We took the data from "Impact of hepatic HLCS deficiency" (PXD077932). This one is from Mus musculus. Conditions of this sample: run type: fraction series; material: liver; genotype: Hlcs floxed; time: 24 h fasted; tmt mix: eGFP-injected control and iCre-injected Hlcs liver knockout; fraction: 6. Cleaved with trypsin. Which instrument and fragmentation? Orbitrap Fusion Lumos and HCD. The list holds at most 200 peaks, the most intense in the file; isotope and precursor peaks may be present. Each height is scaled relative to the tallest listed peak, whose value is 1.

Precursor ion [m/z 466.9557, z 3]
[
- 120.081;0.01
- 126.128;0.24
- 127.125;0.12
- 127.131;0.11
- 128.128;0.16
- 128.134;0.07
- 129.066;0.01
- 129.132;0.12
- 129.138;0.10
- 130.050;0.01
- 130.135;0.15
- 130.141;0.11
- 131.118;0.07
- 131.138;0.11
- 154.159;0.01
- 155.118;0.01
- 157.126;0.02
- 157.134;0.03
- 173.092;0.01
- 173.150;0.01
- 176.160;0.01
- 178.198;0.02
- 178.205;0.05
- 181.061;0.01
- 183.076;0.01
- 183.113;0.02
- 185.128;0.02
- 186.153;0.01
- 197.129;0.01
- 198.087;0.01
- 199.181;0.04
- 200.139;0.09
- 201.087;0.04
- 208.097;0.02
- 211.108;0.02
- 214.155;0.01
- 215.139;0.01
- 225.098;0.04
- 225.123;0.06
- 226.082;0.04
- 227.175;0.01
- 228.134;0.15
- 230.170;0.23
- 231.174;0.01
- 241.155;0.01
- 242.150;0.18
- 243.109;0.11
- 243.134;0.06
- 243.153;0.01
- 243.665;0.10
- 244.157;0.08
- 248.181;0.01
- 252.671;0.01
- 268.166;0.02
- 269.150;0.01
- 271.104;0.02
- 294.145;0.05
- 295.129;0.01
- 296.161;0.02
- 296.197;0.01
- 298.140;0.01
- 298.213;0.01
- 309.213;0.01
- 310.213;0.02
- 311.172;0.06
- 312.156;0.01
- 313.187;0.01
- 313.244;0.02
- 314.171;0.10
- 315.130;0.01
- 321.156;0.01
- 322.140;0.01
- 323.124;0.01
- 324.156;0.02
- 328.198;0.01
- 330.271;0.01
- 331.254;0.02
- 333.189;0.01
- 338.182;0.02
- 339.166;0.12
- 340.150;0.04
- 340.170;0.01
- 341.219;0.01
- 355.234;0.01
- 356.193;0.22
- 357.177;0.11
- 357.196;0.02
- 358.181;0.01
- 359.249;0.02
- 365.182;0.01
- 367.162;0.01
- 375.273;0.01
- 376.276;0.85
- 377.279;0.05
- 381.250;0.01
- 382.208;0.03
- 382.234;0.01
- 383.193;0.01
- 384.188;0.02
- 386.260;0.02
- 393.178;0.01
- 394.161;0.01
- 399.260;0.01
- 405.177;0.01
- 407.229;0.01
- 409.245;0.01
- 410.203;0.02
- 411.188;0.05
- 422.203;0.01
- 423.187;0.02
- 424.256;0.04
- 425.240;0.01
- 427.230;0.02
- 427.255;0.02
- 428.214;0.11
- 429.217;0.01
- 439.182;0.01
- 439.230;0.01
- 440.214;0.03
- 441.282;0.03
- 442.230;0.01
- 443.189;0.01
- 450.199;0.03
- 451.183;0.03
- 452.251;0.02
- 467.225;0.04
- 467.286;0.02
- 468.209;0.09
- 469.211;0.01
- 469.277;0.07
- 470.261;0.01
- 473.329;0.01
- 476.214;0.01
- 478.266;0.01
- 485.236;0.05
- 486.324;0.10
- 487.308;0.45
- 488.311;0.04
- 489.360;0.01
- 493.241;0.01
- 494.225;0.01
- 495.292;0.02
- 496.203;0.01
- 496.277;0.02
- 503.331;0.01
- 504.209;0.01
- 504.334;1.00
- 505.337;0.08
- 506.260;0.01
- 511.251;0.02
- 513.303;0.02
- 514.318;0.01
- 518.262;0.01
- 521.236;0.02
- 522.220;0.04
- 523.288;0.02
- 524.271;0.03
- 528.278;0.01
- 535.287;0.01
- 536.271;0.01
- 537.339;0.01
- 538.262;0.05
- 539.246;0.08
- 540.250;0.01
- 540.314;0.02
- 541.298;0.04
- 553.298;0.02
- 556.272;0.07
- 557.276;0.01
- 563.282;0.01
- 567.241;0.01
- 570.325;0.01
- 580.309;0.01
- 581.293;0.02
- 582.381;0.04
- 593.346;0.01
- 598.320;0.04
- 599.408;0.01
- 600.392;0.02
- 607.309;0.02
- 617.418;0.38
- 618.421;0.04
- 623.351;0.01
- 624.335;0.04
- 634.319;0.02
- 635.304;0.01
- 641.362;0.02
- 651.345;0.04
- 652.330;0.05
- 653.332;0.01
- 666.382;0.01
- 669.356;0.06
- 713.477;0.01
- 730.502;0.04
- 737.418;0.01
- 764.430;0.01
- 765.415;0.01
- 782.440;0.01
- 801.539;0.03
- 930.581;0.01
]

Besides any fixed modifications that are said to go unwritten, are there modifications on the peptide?
Yes, the following: a TMT 6/10/11-plex tag on K10.

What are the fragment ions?
126.128: reporter ion; 127.125: reporter ion; 127.131: reporter ion; 128.128: reporter ion; 128.134: reporter ion; 129.132: reporter ion; 129.138: reporter ion; 130.135: reporter ion; 130.141: reporter ion; 131.138: reporter ion; 157.134: int. AL-CO; 173.092: int. EA-CO; 183.076: int. EA-H2O; 185.128: int. AL; 199.181: int. LL-CO; 200.139: int. NL-CO; 201.087: int. EA; 214.155: a2; 215.139: int. LE-CO; 225.123: b2-NH3; 227.175: int. LL; 228.134: int. NL; 230.170: tag ion; 231.174: tag ion 13C; 242.150: b2; 243.109: int. QN; 243.134: int. LE; 243.153: b2 13C; 244.157: y2-NH3(2+); 252.671: y2(2+); 296.161: int. LEA-H2O; 298.213: int. ALL; 309.213: y3(2+); 314.171: int. LEA; 328.198: a3; 338.182: b3-H2O; 339.166: b3-NH3; 340.170: b3-NH3 13C; 355.234: int. LLQ; 356.193: b3; 357.177: int. NLE; 357.196: b3 13C; 358.181: int. NLE 13C; 359.249: y1-NH3; 376.276: y1; 377.279: y1 13C; 427.255: int. LEAL; 428.214: int. NLEA; 429.217: int. NLEA 13C; 441.282: a4; 452.251: b4-NH3; 469.277: b4; 485.236: int. QNLE; 486.324: y2-H2O; 487.308: y2-NH3; 488.311: y2-NH3 13C; 504.334: y2; 505.337: y2 13C; 570.325: a5; 580.309: b5-H2O; 581.293: b5-NH3; 598.320: b5; 599.408: y3-H2O; 600.392: y3-NH3; 617.418: y3; 618.421: y3 13C; 641.362: a6; 651.345: b6-H2O; 652.330: b6-NH3; 653.332: b6-NH3 13C; 669.356: b6; 713.477: y4-NH3; 730.502: y4; 764.430: b7-H2O; 765.415: b7-NH3; 782.440: b7; 801.539: y5; 930.581: y6

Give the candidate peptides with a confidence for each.
IQNLEALLQK(tmt)
P(correct): 99%
Alternative assignments: none in contention